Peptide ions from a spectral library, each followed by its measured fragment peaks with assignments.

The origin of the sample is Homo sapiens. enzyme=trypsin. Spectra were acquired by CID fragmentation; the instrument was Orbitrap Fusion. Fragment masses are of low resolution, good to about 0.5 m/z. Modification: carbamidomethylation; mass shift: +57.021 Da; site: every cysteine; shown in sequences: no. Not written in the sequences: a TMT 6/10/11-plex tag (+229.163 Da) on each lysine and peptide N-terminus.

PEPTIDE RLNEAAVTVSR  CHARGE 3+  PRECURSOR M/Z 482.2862
(175.1 14) = y1
(250.1 12)
(278.1 11)
(288.0 10)
(307.3 7) = b3++
(344.3 40)
(358.0 42)
(361.2 13) = y3
(363.3 12)
(369.2 10)
(371.7 38) = b4++
(376.3 19)
(393.7 13)
(398.9 17)
(407.3 23) = b5++
(415.1 22)
(429.0 14)
(436.4 12)
(442.9 47) = b6++
(447.2 44)
(450.3 60)
(452.0 11)
(455.6 14)
(456.3 9)
(460.6 17)
(461.3 13)
(462.3 53) = y4
(463.9 9)
(464.9 9)
(466.3 8)
(467.8 51)
(470.1 21)
(471.2 29)
(472.3 15)
(473.6 50) = y9++
(475.2 8)
(476.4 100) = precursor-H2O+++
(477.3 7)
(492.7 29) = b7++
(520.8 9)
(529.9 8)
(534.0 38) = b8-H2O++
(543.0 60) = b8++
(561.3 29) = y5
(562.5 7) = y5 M+1
(571.2 16)
(572.2 21)
(583.6 29)
(592.5 22) = b9++
(596.4 8) = b3-NH3
(621.9 48)
(627.2 12)
(632.4 26) = y6
(633.4 9) = y6 M+1
(635.7 15)
(636.4 16) = b10++
(644.2 36)
(645.5 30)
(685.4 10)
(687.3 30)
(703.3 26) = y7
(725.2 12)
(867.3 8)
(884.4 7) = b6
Confidence in the match: near certain, 99%

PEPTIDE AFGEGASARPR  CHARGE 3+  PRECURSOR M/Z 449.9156
(175.3 5) = y1
(230.2 8)
(237.3 6)
(272.2 14) = y2
(273.2 5)
(285.3 6)
(294.1 8)
(301.2 9) = b1
(317.5 6)
(337.3 5)
(340.4 6)
(346.3 7) = b5++
(349.1 8)
(357.9 100) = y7++
(359.2 11)
(376.2 5)
(380.6 6)
(388.2 7)
(402.0 5)
(404.1 8)
(405.8 10)
(409.1 6)
(411.4 8)
(415.0 5)
(418.4 10)
(419.2 5)
(420.5 32)
(422.0 6)
(423.3 11)
(425.2 8) = b7++
(427.8 34)
(428.9 31)
(430.3 11)
(432.2 34)
(433.2 11)
(434.2 21)
(435.3 19)
(436.4 4)
(438.2 46)
(439.7 7)
(441.1 59)
(444.0 54) = precursor-H2O+++
(468.1 5)
(473.4 20)
(475.2 15)
(476.0 15)
(482.2 14) = y4-NH3
(505.3 13) = b3
(524.3 14) = y10++
(525.3 23)
(538.9 21) = b9++
(559.9 11)
(569.3 23)
(570.3 5)
(581.7 25)
(586.3 10) = y5
(587.4 22) = b10++
(595.4 48)
(596.6 65)
(606.3 5)
(634.3 43) = b4
(635.2 8) = b4 M+1
(691.2 22) = b5
(762.1 7)
Confidence in the match: near certain, 99%